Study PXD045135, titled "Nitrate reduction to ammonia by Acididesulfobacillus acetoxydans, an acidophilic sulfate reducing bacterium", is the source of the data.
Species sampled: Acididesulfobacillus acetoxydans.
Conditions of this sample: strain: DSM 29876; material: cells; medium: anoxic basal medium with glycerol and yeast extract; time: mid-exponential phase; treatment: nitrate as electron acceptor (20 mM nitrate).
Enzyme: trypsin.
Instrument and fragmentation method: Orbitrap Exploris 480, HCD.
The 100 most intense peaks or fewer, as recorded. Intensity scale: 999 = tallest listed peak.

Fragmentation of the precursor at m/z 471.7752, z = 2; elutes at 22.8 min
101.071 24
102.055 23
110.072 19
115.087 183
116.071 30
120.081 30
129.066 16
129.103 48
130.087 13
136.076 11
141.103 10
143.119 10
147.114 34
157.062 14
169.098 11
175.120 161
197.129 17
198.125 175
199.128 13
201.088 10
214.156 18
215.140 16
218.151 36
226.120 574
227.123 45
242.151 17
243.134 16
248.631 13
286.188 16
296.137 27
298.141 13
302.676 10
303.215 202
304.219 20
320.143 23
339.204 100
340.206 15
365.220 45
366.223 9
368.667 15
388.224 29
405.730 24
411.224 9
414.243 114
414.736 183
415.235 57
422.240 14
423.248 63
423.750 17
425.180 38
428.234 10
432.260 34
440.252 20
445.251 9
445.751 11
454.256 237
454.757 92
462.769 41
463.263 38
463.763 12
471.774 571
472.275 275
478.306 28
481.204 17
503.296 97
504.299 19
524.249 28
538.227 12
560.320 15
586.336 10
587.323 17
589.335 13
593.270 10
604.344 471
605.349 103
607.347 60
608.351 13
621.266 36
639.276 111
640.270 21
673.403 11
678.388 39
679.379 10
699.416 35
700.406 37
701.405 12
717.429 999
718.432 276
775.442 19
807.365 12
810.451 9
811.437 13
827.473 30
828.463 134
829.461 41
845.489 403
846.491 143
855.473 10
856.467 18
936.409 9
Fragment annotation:
- Imm-Q, 101.071
- Imm-E, 102.055
- y(1), 175.120
- int LT-H2O, 197.129
- a(2), 198.125
- a(2) M+1, 199.128
- int AE, 201.088
- int QL-CO, 214.156
- int LT, 215.140
- b(2), 226.120
- b(2) M+1, 227.123
- int QL, 242.151
- y(2)-NH3, 286.188
- y(5)++, 302.676
- y(2), 303.215
- y(2) M+1, 304.219
- b(3), 339.204
- b(3) M+1, 340.206
- y(7)-NH3++, 414.736
- y(7)-NH3++ M+1, 415.235
- b(4)-H2O, 422.240
- y(7)++, 423.248
- y(7)++ M+1, 423.750
- y(3), 432.260
- b(4), 440.252
- p-H2O++, 462.769
- p-NH3++, 463.263
- p-NH3++ M+1, 463.763
- p++, 471.774
- p++ M+1, 472.275
- y(4), 503.296
- y(4) M+1, 504.299
- y(5)-H2O, 586.336
- y(5)-NH3, 587.323
- y(5), 604.344
- y(5) M+1, 605.349
- y(6)-H2O, 699.416
- y(6)-NH3, 700.406
- y(6)-NH3 M+1, 701.405
- y(6), 717.429
- y(6) M+1, 718.432
- y(7)-H2O, 827.473
- y(7)-NH3, 828.463
- y(7)-NH3 M+1, 829.461
- y(7), 845.489
- y(7) M+1, 846.491
Top hit: PQLTAEKR
Estimated probability: 0.99
Mods: none
Precursor mass error: +6.8 ppm
Bond coverage: 7 of 7
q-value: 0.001
From protein: Ribosome-recycling factor (frr, A0A8S0WHA8)